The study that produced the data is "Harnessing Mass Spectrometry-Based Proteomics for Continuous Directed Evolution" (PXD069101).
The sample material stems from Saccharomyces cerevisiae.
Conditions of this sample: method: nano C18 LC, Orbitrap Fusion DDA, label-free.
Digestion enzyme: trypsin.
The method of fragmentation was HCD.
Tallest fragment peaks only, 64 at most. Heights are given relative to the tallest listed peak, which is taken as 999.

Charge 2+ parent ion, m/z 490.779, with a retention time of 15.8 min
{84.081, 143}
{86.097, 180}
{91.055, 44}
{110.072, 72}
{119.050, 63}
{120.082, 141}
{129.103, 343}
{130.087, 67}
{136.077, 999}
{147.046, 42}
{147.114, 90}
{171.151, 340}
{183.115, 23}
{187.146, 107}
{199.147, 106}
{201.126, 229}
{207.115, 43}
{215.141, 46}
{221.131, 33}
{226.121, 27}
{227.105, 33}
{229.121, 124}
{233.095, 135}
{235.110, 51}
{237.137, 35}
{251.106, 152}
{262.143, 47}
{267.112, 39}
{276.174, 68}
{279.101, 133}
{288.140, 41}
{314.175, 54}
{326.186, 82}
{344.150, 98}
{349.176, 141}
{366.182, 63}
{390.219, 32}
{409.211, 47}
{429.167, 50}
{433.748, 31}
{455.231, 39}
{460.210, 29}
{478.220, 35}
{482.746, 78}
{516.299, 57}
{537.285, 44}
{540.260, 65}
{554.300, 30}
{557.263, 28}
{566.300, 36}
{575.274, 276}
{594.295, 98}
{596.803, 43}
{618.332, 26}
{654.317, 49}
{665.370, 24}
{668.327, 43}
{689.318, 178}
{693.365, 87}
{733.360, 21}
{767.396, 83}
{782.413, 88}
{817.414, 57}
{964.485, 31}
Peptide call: VVKNYETK
ID confidence: more likely than not
Peaks accounted for:
- 136.077: immonium Y
- 129.103: y1-H2O
- 171.151: a2
- 84.081: immonium K-NH3
- 199.147: b2
- 147.114: y1
- 782.413: y6
- 130.087: y1-NH3
- 817.414: b7-NH3
- 654.317: y5
- 409.211: b7-NH3++